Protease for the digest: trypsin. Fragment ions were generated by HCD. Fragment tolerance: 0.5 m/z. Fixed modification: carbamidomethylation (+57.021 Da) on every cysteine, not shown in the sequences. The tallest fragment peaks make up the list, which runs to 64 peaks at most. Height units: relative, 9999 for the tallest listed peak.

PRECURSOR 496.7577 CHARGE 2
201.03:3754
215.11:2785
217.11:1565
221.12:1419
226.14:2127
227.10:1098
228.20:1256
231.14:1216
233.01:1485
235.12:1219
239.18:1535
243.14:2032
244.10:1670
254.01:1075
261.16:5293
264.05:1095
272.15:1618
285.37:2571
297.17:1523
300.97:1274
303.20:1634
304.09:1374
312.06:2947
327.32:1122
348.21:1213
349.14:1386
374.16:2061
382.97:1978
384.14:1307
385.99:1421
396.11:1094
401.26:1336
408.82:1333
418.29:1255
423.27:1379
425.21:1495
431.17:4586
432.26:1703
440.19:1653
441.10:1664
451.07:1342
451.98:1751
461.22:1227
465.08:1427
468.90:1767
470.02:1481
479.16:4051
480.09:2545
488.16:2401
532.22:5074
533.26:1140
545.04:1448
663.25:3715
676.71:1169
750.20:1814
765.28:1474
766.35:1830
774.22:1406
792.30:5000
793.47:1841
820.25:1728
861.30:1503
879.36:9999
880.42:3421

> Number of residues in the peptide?
Residues: 9.

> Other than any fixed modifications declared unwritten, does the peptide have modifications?
Modifications to report: none.

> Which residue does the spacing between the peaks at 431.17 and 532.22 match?
The separation is 101.05, consistent with threonine (T) at residue mass 101.05.

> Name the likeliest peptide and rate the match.
LSEMTGLNK (confident)

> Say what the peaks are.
{"201.03": "b2", "261.16": "y2", "312.06": "b3-18", "374.16": "y3", "431.17": "y4", "432.26": "y4 13C", "440.19": "y8^2+", "461.22": "b4", "532.22": "y5", "533.26": "y5 13C", "663.25": "y6", "792.30": "y7", "793.47": "y7 13C", "861.30": "y8-18", "879.36": "y8", "880.42": "y8 13C"}

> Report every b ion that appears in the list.
b2 and b4.

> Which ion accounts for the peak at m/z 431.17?
The identity of the m/z 431.17 peak is y4: the last 4 residues (GLNK), charge 1+.

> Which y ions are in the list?
y2, y3, y4, y5, y6, y7 and y8.